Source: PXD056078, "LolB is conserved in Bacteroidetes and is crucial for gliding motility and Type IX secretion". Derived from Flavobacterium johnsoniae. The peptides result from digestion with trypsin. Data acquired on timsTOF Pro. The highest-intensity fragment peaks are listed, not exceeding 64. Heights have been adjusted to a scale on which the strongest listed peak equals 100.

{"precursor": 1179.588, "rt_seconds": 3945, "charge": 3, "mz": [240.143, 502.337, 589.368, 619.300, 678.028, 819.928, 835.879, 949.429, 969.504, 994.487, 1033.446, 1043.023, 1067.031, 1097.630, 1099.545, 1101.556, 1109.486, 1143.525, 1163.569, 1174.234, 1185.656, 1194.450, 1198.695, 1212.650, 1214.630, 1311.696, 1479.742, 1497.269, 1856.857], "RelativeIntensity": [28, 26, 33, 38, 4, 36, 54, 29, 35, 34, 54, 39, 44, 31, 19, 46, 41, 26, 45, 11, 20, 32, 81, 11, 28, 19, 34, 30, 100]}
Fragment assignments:
* 502.34 = y4+
* 589.37 = y5+
* 1099.55 = y9+
* 1212.65 = y10+
* 969.50 = y17++
* 1856.86 = b17+
Likeliest peptide: YGPELDSHQQLLM[+15.9949]AAADILIEIYM[+15.9949]AESTILR
Match probability: 60%
Observed mass: 3535.742 Da